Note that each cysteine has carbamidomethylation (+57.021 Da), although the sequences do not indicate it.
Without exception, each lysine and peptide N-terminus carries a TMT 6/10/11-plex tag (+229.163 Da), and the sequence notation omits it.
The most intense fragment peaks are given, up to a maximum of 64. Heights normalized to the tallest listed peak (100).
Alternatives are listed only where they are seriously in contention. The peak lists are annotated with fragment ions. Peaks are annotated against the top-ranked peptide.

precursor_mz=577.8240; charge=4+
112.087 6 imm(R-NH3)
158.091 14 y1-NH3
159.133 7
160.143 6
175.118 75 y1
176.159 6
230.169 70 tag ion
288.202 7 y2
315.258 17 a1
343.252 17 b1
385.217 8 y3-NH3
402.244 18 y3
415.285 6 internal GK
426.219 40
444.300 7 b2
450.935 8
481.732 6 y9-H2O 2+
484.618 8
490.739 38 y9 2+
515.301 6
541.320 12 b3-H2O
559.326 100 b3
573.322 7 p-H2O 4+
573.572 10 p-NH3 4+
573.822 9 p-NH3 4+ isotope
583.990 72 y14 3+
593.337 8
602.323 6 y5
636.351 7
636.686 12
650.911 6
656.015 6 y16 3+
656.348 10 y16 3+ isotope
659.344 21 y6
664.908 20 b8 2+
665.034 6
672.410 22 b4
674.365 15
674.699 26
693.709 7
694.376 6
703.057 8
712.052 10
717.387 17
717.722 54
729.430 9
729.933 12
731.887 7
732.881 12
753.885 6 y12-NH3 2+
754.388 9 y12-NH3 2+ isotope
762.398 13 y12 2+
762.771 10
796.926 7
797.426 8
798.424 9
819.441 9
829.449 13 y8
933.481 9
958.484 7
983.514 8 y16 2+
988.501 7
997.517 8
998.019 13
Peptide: ITDIIGKEEGLGAENLR, carrying a sodium ion in place of a proton (+21.982 Da) at an undetermined site (very likely)
Protein: Acetyl-CoA carboxylase 1 (Acaca, Q5SWU9)
Position in protein: 1781-1797
Neutral mass: 2307.267 Da

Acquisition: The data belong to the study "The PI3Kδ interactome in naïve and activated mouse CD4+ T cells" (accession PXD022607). The sample comes from Mus musculus. Streptavidin pull-down of p110δ-AviTag or control from lysates; in-gel trypsin digestion; TMT10plex labelling; high-pH reversed-phase fractionation; nLC-MS/MS on Q Exactive Plus with HCD. The sample: material: CD4+ T cell blasts; extract: streptavidin affinity purification; mixed: p110δ-AviTag vs control pull-down, unstimulated vs TCR-stimulated. Protein cleavage by trypsin. MS/MS on Q Exactive Plus, fragmentation by HCD.